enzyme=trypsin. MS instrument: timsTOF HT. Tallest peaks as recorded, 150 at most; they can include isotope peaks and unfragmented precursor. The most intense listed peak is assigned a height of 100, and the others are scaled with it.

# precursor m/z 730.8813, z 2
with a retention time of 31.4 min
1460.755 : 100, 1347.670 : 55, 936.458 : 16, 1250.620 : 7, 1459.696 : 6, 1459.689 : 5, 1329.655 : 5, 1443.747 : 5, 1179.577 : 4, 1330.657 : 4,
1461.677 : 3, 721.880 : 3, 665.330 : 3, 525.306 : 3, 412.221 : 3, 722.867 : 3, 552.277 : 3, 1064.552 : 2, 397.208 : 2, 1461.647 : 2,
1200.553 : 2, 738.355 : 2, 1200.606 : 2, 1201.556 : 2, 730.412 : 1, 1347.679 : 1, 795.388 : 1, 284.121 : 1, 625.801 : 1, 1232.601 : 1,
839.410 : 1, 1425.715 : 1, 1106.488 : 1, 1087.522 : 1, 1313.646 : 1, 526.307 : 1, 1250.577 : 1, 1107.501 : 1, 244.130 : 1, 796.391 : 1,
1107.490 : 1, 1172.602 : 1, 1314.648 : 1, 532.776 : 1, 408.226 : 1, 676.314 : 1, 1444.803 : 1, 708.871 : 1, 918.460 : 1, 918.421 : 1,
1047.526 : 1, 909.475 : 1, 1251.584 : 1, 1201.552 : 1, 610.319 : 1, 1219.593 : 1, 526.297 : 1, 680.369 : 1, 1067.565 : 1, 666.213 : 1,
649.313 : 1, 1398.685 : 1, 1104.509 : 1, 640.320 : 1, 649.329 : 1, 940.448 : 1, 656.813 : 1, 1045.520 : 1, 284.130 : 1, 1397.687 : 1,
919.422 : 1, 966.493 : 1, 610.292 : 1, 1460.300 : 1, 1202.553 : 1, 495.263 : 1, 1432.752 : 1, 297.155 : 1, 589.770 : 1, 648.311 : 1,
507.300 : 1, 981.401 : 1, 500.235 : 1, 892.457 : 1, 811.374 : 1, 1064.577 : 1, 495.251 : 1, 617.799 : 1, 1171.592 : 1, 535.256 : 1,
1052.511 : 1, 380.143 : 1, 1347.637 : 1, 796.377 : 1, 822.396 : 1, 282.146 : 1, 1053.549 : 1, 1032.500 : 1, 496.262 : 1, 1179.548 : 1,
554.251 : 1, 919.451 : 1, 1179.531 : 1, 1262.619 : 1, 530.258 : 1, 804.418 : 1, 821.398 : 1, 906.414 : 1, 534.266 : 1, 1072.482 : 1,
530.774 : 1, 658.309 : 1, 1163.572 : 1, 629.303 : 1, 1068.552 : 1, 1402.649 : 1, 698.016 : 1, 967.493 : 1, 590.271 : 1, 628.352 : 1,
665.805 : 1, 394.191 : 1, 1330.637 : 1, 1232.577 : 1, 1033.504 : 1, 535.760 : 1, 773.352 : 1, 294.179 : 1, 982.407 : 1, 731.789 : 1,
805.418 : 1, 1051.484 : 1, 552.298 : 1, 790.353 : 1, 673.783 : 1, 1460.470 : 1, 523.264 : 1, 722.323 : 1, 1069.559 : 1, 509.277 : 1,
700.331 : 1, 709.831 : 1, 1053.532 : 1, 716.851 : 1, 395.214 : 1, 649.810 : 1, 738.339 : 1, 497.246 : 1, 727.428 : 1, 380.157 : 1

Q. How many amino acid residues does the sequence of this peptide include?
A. It has 13 residues.

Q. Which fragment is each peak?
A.
244.130,y2-NH3
397.208,b4
408.226,y3
412.221,internal PADK
495.251,y4
525.306,b5
526.307,b5 iso1
532.776,y9++
534.266,y5-H2O
535.256,y5-NH3
552.277,y5
610.319,internal PADKPT
649.313,b12-NH3++
649.810,b12-NH3++ iso1
665.330,y12-H2O++
676.314,internal PTWGSF
721.880,precursor-H2O++
738.355,y6
821.398,y7-H2O
839.410,y7
892.457,b8-NH3
909.475,b8
936.458,y8
966.493,b9
967.493,b9 iso1
1047.526,y9-NH3
1053.532,b10
1064.552,y9
1172.602,a11
1179.577,y10
1200.606,b11
1232.601,y11-H2O
1250.620,y11
1329.655,y12-H2O
1330.637,y12-NH3
1330.657,y12-H2O iso1
1347.670,y12
1460.755,precursor

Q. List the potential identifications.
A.
1. IPADKPTWGSFNK, 99%

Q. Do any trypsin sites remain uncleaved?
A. None were missed.

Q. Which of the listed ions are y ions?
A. y3, y4, y5, y6, y7, y8, y9, y10, y11 and y12.

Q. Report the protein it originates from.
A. M13 family peptidase (D1632_14295, A0A3M7L7M8), residues 67 to 79 (not unique: other genes encoding it, 1).

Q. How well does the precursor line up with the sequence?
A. Theoretical m/z 730.8803; mass error +1.4 ppm.